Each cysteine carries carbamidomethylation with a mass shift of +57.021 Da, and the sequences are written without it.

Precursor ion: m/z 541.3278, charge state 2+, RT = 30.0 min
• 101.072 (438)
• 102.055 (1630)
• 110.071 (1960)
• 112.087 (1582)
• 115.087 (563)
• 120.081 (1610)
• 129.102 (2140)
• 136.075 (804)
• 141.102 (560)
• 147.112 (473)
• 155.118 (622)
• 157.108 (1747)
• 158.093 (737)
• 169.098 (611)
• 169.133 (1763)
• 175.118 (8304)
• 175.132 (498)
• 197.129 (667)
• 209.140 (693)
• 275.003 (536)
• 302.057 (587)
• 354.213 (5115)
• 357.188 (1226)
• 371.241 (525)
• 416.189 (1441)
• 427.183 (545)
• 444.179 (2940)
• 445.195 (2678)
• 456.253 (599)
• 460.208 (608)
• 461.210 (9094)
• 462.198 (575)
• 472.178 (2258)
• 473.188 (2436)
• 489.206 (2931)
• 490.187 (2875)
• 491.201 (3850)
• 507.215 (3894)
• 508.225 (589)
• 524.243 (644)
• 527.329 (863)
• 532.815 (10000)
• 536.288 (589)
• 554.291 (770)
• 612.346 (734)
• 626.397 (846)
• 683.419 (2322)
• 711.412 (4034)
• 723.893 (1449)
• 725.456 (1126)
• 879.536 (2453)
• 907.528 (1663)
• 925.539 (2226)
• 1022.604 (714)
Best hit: RAEVVGVPVR 0.99
Modified residues: none; Molecular formula: C47H84N16O13; Theoretical neutral mass: 1080.6404 Da; Error: +0.6 ppm; Backbone bonds with an ion: 7 of 9
Explained peaks: 102.06 -> immonium E, 112.09 -> immonium R-NH3, 157.11 -> y1-H2O, 158.09 -> y1-NH3, 175.12 -> y1, 354.21 -> y3-NH3, 357.19 -> b3, 371.24 -> y3, 456.25 -> b4, 527.33 -> y5, 532.82 -> prec-NH3++, 612.35 -> b6, 626.40 -> y6, 683.42 -> a7, 711.41 -> b7, 725.46 -> y7, 879.54 -> a9, 907.53 -> b9, 925.54 -> y9

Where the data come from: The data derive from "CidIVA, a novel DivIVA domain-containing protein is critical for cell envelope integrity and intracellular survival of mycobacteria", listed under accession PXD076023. Sample conditions: organism: Mycobacterium smegmatis; material: cell lysate immunoprecipitate; treatment: anti-FLAG pull-down; time: 12 h growth. Protease used: trypsin. Spectra were acquired by HCD fragmentation; the instrument was orbitrap.